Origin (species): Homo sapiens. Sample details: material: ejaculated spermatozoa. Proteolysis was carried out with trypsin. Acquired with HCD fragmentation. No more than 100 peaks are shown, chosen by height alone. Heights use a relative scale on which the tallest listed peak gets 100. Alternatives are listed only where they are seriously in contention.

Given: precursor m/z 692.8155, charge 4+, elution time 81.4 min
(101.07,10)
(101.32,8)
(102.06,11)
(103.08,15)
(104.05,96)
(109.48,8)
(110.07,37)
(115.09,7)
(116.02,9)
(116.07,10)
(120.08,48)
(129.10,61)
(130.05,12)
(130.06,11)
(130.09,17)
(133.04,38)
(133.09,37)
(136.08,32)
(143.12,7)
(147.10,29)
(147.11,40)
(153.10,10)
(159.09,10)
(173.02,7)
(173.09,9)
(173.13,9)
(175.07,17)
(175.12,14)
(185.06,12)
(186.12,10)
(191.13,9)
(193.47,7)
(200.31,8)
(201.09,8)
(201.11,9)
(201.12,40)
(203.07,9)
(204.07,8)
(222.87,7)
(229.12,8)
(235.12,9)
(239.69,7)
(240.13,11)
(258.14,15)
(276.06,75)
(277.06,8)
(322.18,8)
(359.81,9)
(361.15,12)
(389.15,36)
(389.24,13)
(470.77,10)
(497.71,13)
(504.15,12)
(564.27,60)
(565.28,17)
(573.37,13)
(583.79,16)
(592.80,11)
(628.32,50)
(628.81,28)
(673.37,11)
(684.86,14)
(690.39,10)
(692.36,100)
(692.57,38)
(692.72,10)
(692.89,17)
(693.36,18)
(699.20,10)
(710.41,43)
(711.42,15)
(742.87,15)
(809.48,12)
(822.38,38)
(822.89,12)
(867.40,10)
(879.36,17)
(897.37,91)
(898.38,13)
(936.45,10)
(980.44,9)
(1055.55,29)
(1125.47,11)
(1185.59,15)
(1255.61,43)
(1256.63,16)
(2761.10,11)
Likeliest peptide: N[Deamidated]SMPHTLDPMC[Carbamidomethyl]DIAEDMVHAILEK - confident
PTMs: deamidation on N1 and carbamidomethylation on C11; Mass error: +0.1 ppm; Cleavages seen: 14 of 23; Taxon: Homo sapiens; Observed mass: 2767.233 Da; Order not shown by the fragments: N1-S2, M3-D8, C11-D12, A20-I21, L22-E23
Identified fragments:
102.06 E immonium
104.05 M immonium
110.07 H immonium
129.10 y1-H2O
130.06 y2-NH3++
130.09 y1-NH3
133.04 C(cam) immonium
147.11 y1
173.09 AE-CO internal
175.07 a2
185.06 b2-H2O
201.09 AE internal
201.12 LD-CO internal
203.07 b2
229.12 LD internal
235.12 PH internal
258.14 y2-H2O
276.06 C[Carbamidomethyl]D internal
322.18 HAI internal
389.15 C[Carbamidomethyl]DI internal
389.24 y3
470.77 y8++
497.71 b9++
504.15 DPMC[Carbamidomethyl] internal
564.27 PHTLD internal
565.28 PHTLD internal iso1
573.37 y5
583.79 y10-H2O++
592.80 y10++
628.32 y11++
628.81 y11++ iso1
684.86 y12++
710.41 y6
711.42 y6 iso1
809.48 y7
822.38 y14++
822.89 y14++ iso1
879.36 b8-H2O
897.37 b8
936.45 y16++
1055.55 y9
1125.47 b10
1255.61 y11